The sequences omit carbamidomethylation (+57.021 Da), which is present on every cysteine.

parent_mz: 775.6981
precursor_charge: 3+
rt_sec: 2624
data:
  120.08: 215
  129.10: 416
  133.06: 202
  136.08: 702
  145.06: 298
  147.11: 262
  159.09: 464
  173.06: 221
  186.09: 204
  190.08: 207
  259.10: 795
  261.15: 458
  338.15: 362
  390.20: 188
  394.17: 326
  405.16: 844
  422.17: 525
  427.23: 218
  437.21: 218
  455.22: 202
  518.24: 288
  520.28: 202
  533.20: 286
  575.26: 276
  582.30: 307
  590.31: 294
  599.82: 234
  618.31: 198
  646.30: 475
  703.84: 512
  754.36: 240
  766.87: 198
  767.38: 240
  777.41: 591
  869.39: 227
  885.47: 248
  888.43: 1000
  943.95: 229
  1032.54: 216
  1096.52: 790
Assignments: 147.11 = y(1), 261.15 = y(2), 390.20 = y(3), 590.31 = y(5), 888.43 = y(15)++, 145.06 = b(2), 259.10 = b(3), 422.17 = b(4), 129.10 = y(1)-H2O, 943.95 = y(16)-NH3++, 533.20 = b(5)-NH3, 394.17 = a(4), 136.08 = immonium Y, 159.09 = immonium W
Putative peptide: SGNYQPSSWDHSYLLSIENK, probable, 90%
Chemical formula: C103H149N27O35
Calculated monoisotopic mass: 2324.0709 Da
Bond coverage: 8 of 19
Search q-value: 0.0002
Precursor neutral mass: 2324.072 Da
Order not shown by the fragments: S1-G2, P6-L15, S16-I17

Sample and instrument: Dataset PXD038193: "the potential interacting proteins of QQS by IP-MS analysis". The sample was obtained from Arabidopsis thaliana. Conditions of this sample: material: anthers; time: flower stage 12-15; genotype: wild type; extract: anti-FLAG immunoprecipitation. Protein digestion was performed with trypsin. Recorded with HCD fragmentation (instrument: LTQ).